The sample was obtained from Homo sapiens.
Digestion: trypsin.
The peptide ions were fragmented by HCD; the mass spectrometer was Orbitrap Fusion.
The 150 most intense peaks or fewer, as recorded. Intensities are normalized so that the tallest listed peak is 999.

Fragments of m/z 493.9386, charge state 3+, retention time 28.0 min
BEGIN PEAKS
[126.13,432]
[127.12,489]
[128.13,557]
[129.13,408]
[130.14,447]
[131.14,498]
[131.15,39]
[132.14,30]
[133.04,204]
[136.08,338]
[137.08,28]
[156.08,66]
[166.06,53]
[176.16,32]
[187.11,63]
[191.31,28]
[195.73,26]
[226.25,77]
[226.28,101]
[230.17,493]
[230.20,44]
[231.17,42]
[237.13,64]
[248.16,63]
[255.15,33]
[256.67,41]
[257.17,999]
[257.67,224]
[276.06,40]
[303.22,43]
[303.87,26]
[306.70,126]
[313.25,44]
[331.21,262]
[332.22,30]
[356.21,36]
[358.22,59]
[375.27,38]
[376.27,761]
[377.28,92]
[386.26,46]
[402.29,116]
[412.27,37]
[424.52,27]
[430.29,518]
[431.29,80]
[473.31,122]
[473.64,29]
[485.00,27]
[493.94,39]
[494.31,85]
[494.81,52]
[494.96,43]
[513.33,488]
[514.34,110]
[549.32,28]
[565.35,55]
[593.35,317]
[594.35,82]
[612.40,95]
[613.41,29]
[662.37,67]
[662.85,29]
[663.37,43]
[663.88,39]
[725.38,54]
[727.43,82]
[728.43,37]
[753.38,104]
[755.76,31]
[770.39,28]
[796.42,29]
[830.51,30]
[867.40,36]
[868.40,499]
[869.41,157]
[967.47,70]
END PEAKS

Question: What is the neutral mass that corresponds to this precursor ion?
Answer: 1478.794 Da, from (m/z − 1.00728) × 3.

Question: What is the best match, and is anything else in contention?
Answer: (tmt)-TVYC(cam)N(deam)VHK(tmt) (prob. 99%)

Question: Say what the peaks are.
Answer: 126.13 [reporter ion], 127.12 [reporter ion], 128.13 [reporter ion], 129.13 [reporter ion], 130.14 [reporter ion], 131.14 [reporter ion], 131.15 [reporter ion], 132.14 [reporter ion 13C], 133.04 [C(cam) immonium], 136.08 [Y immonium], 137.08 [Y immonium 13C], 230.17 [intact tag], 231.17 [intact tag 13C], 237.13 [int. VH], 257.17 [y2 2+], 257.67 [y2 2+ 13C], 276.06 [int. C(cam)N(deam)], 303.22 [a1], 306.70 [y3 2+], 331.21 [b1], 332.22 [b1 13C], 376.27 [y1], 377.28 [y1 13C], 402.29 [a2], 412.27 [b2-H2O], 430.29 [b2], 431.29 [b2 13C], 493.94 [prec 3+], 513.33 [y2], 514.34 [y2 13C], 565.35 [a3], 593.35 [b3], 594.35 [b3 13C], 612.40 [y3], 725.38 [a4], 727.43 [y4], 728.43 [y4 13C], 753.38 [b4], 868.40 [b5], 869.41 [b5 13C], 967.47 [b6]

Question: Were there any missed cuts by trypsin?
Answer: The peptide contains none.

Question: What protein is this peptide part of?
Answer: Transcription intermediary factor 1-beta (TRIM28, Q13263), residues 206 to 213.